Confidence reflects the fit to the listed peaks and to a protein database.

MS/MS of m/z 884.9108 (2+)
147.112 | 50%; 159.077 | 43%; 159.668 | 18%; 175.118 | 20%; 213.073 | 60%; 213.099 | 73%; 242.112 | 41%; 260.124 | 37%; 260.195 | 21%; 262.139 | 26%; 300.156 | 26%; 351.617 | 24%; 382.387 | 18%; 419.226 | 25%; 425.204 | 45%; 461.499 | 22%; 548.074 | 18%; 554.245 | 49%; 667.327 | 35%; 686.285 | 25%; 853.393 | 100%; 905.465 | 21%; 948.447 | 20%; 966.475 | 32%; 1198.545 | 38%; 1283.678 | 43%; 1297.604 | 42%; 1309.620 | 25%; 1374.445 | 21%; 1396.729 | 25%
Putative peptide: TGTEAEDVLGELEYDK - 99%
Mods: none | Error: +1.1 ppm | Matched intensity: 49% | Backbone bonds with an ion: 10 of 15 | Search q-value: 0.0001 | Protein: Protein capicua homolog (CIC, Q96RK0) | Protein's organism: Homo sapiens | Order not shown by the fragments: T1-G2, E4-A5, E6-V8, G10-E11
Fragment matches:
- 147.112: y1
- 159.077: b2
- 242.112: b3-H2O
- 260.124: b3
- 262.139: y2
- 300.156: internal LGE
- 425.204: y3
- 554.245: y4
- 667.327: y5
- 853.393: y7
- 966.475: y8
- 1309.620: y11

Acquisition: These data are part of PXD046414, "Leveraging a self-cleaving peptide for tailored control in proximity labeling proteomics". The sample is from Homo sapiens. Experimental condition: material: cells; extract: streptavidin pull-down of biotinylated proteins. The protease here was trypsin. Instrument for these spectra: Q Exactive HF. Note that fragments of known charge are reported as if singly charged.